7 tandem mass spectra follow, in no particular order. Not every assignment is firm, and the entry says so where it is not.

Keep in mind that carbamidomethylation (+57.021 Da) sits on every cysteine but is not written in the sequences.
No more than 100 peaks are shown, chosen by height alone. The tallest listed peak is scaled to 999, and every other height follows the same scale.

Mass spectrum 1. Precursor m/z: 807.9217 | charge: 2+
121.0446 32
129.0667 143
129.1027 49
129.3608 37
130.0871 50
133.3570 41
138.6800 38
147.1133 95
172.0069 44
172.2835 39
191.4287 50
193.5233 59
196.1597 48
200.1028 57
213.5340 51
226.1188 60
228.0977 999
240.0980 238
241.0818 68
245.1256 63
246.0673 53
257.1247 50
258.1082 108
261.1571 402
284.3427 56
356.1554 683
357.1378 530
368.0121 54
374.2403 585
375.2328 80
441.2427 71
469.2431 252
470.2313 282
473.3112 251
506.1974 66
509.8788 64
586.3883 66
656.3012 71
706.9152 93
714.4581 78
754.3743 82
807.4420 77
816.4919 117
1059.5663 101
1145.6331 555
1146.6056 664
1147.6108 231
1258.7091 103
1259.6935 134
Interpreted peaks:
y(1)-H2O: 129.1027
y(1)-NH3: 130.0871
y(1): 147.1133
y(2): 261.1571
y(3): 374.2403
b(4): 470.2313
y(4): 473.3112
y(5): 586.3883
y(6): 714.4581
y(10): 1145.6331
y(11): 1258.7091
Top candidate: (carb)-GQQISDQTQLVINK
Reliability: strong, 90%
Share of listed intensity explained: 31% | Backbone bonds with an ion: 8 of 13 | Stretches of unproven order: G1-Q3, S5-T8

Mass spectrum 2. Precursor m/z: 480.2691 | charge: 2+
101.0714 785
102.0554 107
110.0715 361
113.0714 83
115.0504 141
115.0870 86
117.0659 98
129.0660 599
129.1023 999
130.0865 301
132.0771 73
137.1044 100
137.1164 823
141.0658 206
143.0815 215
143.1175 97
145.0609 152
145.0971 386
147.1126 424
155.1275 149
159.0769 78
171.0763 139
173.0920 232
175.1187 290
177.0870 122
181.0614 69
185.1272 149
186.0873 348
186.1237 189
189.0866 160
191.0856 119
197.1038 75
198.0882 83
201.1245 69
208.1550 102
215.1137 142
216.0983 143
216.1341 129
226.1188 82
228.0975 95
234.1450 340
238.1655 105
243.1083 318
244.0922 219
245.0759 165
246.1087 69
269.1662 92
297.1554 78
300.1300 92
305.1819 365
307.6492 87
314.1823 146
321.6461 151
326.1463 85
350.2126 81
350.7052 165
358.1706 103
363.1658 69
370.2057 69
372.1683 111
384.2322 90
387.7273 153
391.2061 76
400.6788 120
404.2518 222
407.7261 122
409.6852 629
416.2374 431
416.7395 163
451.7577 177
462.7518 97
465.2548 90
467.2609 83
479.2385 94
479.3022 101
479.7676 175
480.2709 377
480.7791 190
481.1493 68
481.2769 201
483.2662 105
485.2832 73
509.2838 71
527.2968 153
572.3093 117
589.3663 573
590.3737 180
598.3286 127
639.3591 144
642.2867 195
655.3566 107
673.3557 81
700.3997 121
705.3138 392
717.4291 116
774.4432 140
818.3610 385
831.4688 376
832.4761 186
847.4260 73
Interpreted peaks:
a(2): 101.0714
b(2): 129.0660
y(1)-H2O: 129.1023
y(1)-NH3: 130.0865
y(1): 147.1126
b(3): 186.0873
a(4): 215.1137
y(2)-H2O: 216.1341
y(2): 234.1450
b(4): 243.1083
internal GGQG: 300.1300
y(3): 305.1819
internal QGK: 314.1823
y(7)-H2O^2: 350.2126
y(7)-NH3^2: 350.7052
y(8)^2: 387.7273
y(4): 404.2518
y(9)-NH3^2: 407.7261
y(9)^2: 416.2374
y(9)^2 isotope: 416.7395
y(10)^2: 451.7577
precursor^2: 480.2709
y(6): 589.3663
y(6) isotope: 590.3737
b(8): 655.3566
y(7)-NH3: 700.3997
y(7): 717.4291
y(8): 774.4432
y(9): 831.4688
y(9) isotope: 832.4761
Top candidate: GAGGQGKVASK
Reliability: very strong, 99%
Share of listed intensity explained: 45% | Backbone bonds with an ion: 9 of 10 | Stretches of unproven order: G6-K7

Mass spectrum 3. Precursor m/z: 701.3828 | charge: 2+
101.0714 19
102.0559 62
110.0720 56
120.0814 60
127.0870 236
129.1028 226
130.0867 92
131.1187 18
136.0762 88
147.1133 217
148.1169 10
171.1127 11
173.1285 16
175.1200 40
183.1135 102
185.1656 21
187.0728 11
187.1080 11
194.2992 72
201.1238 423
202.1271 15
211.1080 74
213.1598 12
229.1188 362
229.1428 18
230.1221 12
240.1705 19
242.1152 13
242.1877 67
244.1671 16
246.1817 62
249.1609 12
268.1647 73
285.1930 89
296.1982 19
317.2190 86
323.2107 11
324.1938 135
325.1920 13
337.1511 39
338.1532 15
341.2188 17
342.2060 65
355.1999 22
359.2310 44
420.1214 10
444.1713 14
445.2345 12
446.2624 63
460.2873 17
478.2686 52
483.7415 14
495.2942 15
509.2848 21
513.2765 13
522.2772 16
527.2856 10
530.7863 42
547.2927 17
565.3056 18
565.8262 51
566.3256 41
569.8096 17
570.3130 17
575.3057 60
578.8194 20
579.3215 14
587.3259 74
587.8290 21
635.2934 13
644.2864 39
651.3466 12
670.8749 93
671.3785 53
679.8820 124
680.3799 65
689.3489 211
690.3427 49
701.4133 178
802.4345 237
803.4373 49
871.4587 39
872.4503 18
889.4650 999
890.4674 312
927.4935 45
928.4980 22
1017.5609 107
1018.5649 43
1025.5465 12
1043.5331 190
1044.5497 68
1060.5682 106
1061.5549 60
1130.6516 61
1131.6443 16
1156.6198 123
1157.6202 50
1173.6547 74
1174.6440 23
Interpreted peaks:
a(1): 102.0559
y(1)-H2O: 129.1028
y(1)-NH3: 130.0867
y(1): 147.1133
y(1) isotope: 148.1169
internal AV: 171.1127
internal VL-CO: 185.1656
a(2): 201.1238
a(2) isotope: 202.1271
b(2)-H2O: 211.1080
internal VL: 213.1598
b(2): 229.1188
b(2) isotope: 230.1221
y(2): 246.1817
internal LK(carb): 285.1930
y(3): 317.2190
b(3)-H2O: 324.1938
b(3): 342.2060
internal NEEA: 444.1713
y(8)^2: 445.2345
y(4): 446.2624
b(4)-H2O: 495.2942
y(9)-NH3^2: 522.2772
y(9)^2: 530.7863
y(5): 575.3057
y(10)-NH3^2: 578.8194
y(10)-NH3^2 isotope: 579.3215
y(10)^2: 587.3259
y(10)^2 isotope: 587.8290
y(6): 689.3489
y(7): 802.4345
y(7) isotope: 803.4373
y(8)-H2O: 871.4587
y(8): 889.4650
y(8) isotope: 890.4674
y(9)-NH3: 1043.5331
y(9): 1060.5682
y(10)-NH3: 1156.6198
y(10)-NH3 isotope: 1157.6202
y(10): 1173.6547
Top candidate: EVLK(carb)SLNEEAVK
Reliability: very strong, 99%
Share of listed intensity explained: 65% | Backbone bonds with an ion: 10 of 11 | Stretches of unproven order: E1-V2

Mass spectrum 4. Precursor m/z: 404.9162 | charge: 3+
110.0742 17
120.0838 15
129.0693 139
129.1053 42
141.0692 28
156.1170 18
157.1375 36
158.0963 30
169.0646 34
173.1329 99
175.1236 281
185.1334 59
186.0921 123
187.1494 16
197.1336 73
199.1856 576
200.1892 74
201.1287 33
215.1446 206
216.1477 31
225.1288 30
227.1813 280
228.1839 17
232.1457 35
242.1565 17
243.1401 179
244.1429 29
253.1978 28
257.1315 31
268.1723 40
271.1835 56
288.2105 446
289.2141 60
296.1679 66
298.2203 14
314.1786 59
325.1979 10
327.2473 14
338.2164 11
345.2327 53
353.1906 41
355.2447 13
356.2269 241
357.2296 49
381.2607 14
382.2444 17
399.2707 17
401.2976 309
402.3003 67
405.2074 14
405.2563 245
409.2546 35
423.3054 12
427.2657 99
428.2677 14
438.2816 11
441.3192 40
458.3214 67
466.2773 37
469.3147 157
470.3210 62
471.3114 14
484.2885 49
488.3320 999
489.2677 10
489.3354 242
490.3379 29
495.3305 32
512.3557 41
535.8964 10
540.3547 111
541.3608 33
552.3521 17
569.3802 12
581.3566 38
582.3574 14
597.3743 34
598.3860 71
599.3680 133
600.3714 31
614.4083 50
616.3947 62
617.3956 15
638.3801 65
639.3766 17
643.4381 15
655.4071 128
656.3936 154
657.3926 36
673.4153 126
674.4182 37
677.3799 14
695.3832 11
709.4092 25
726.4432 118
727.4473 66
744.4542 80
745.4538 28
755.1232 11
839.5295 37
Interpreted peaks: no ion series assigned
Top candidate: LLELAGQSLLR
Reliability: weak, 60%
Lower-ranked matches: something else (weak, 40%)

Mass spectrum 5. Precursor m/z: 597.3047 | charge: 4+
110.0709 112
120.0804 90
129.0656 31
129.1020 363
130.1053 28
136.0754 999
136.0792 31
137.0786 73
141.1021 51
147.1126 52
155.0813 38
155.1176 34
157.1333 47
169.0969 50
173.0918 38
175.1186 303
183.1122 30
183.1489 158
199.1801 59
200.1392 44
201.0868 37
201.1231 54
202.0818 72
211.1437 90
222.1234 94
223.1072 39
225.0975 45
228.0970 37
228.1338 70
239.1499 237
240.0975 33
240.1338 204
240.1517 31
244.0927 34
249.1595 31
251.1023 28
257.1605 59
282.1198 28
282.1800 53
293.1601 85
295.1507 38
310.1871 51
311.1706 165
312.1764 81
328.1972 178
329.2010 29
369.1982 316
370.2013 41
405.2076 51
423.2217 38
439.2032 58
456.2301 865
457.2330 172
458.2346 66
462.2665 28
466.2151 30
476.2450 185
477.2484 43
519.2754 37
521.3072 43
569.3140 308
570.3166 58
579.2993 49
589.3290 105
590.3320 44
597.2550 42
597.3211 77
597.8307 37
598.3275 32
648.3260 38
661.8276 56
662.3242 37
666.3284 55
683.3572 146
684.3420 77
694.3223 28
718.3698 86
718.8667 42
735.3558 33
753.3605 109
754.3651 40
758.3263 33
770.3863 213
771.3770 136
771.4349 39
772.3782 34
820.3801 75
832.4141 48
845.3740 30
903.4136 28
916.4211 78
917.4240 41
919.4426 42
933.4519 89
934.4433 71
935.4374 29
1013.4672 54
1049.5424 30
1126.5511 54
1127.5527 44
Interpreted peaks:
Imm-H: 110.0709
b(2)-H2O^2: 120.0804
Imm-Y: 136.0754
Imm-Y isotope: 137.0786
internal AP-CO: 141.1021
internal AP: 169.0969
y(1): 175.1186
internal LS-H2O: 183.1122
internal PL-CO: 183.1489
internal KA: 200.1392
internal LS: 201.1231
internal SN: 202.0818
internal PL: 211.1437
internal YS-CO: 223.1072
internal HS: 225.0975
internal NL: 228.1338
b(2)-H2O: 239.1499
b(2)-NH3: 240.1338
b(2)-H2O isotope: 240.1517
internal YS: 251.1023
b(2): 257.1605
internal SGH: 282.1198
internal APL: 282.1800
y(2)-NH3: 295.1507
b(3)-H2O: 310.1871
b(3)-NH3: 311.1706
b(3)-NH3 isotope: 312.1764
b(3): 328.1972
b(3) isotope: 329.2010
y(3): 369.1982
y(3) isotope: 370.2013
y(4)-NH3: 439.2032
y(4): 456.2301
y(4) isotope: 457.2330
y(4) 2nd isotope: 458.2346
b(5)-NH3: 521.3072
y(5): 569.3140
y(5) isotope: 570.3166
b(13)-H2O^2: 661.8276
b(13)-H2O^2 isotope: 662.3242
y(6)-NH3: 666.3284
y(6): 683.3572
b(14)-H2O^2: 718.3698
b(14)-H2O^2 isotope: 718.8667
y(7)-NH3: 753.3605
y(7)-NH3 isotope: 754.3651
y(7): 770.3863
y(8)-NH3: 916.4211
y(8)-NH3 isotope: 917.4240
y(8): 933.4519
Top candidate: QKAPLASFN(deam)HSSALYSNLSGHR
Reliability: moderate, 80%
Lower-ranked matches: QKAPLASFNHSSALYSNLSGHR via the M+1 peak (very weak, 10%)

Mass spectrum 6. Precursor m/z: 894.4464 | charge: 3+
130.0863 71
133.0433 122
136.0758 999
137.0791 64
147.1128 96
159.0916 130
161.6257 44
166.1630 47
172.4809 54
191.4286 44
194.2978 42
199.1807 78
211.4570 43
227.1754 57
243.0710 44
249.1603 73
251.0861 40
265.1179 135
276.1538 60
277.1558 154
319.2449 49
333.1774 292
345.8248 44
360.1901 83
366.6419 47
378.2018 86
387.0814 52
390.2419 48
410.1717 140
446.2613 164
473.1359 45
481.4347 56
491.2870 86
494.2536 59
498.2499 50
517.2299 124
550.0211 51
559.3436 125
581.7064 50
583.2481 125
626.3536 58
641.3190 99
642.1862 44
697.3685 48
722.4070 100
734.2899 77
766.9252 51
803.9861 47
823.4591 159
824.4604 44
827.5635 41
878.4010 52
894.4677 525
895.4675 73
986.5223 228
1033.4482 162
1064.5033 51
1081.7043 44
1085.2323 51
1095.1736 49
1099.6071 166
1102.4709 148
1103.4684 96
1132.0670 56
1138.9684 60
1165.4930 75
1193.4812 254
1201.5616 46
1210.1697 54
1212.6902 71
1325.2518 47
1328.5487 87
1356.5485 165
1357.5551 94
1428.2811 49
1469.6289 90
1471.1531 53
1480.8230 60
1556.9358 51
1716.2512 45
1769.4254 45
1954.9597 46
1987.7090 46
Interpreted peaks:
y(1)-NH3: 130.0863
Imm-C(cam): 133.0433
Imm-Y: 136.0758
Imm-Y isotope: 137.0791
y(1): 147.1128
Imm-W: 159.0916
internal LL-CO: 199.1807
internal LL: 227.1754
internal YL-CO: 249.1603
internal YT: 265.1179
y(2): 276.1538
internal YL: 277.1558
y(3): 333.1774
internal LYT-H2O: 360.1901
internal LYT: 378.2018
internal YLL: 390.2419
y(4): 446.2613
internal LLYT: 491.2870
b(4): 494.2536
b(9)^2: 517.2299
y(5): 559.3436
b(5): 641.3190
y(6): 722.4070
y(7): 823.4591
y(7) isotope: 824.4604
y(8): 986.5223
b(9): 1033.4482
y(9): 1099.6071
a(10): 1165.4930
b(10): 1193.4812
y(10): 1212.6902
a(11): 1328.5487
b(11): 1356.5485
b(11) isotope: 1357.5551
b(12): 1469.6289
Top candidate: WLGHFYGGDCYLLLYTYLIGEK
Reliability: very strong, 99%
Share of listed intensity explained: 61% | Backbone bonds with an ion: 15 of 21 | Stretches of unproven order: W1-H4, Y6-D9

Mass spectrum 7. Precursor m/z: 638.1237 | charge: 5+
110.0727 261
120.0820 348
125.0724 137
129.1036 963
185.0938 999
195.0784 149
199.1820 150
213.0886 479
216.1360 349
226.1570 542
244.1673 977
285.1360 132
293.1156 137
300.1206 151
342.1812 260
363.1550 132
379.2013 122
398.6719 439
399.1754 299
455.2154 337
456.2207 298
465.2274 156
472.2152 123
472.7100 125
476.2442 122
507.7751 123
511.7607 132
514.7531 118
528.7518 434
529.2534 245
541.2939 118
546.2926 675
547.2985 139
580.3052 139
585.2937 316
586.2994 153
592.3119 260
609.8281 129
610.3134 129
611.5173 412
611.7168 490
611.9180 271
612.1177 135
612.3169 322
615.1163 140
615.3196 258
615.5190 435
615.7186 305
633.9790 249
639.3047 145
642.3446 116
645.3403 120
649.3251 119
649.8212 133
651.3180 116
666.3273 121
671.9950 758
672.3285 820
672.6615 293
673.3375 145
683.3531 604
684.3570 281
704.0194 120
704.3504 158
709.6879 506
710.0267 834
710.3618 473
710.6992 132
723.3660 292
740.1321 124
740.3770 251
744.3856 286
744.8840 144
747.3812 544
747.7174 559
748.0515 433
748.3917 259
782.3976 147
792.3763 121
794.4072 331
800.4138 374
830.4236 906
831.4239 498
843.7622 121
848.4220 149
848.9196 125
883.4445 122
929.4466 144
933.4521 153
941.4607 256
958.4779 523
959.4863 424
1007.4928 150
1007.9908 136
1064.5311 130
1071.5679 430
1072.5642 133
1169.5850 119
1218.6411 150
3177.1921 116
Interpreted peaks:
Imm-H: 110.0727
Imm-F: 120.0820
y(1)-H2O: 129.1036
a(2): 185.0938
b(2)-H2O: 195.0784
b(2): 213.0886
internal SK: 216.1360
y(2)-H2O: 226.1570
y(2): 244.1673
internal FH: 285.1360
b(3): 300.1206
y(6)^2: 342.1812
b(9)-H2O^2: 465.2274
y(12)^3: 476.2442
b(5): 541.2939
y(5): 546.2926
y(5) isotope: 547.2985
y(10)^2: 609.8281
y(27)^5: 615.1163
y(27)^5 isotope: 615.3196
y(27)^5 2nd isotope: 615.5190
y(27)^5 3rd isotope: 615.7186
y(16)^3: 633.9790
b(6): 642.3446
y(11)^2: 645.3403
y(17)^3: 671.9950
y(17)^3 isotope: 672.3285
y(17)^3 2nd isotope: 672.6615
y(6): 683.3531
y(6) isotope: 684.3570
y(18)^3: 709.6879
y(18)^3 isotope: 710.0267
y(18)^3 2nd isotope: 710.3618
y(18)^3 3rd isotope: 710.6992
y(19)^3: 747.3812
y(19)^3 isotope: 747.7174
y(19)^3 2nd isotope: 748.0515
y(19)^3 3rd isotope: 748.3917
y(7): 830.4236
y(7) isotope: 831.4239
b(9)-H2O: 929.4466
y(8)-NH3: 941.4607
y(8): 958.4779
y(8) isotope: 959.4863
y(17)^2: 1007.4928
y(17)^2 isotope: 1007.9908
y(9): 1071.5679
y(9) isotope: 1072.5642
y(10): 1218.6411
Top candidate: DPSKITM(ox)GTLLNSDRDHAFLQFHNSTPK
Reliability: very strong, 99%
Share of listed intensity explained: 65% | Backbone bonds with an ion: 18 of 27 | Stretches of unproven order: K4-I5, M7-T9, S13-D16, N24-T26, P27-K28

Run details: Species sampled: Homo sapiens. Protease: trypsin. Ion dissociation was performed by HCD.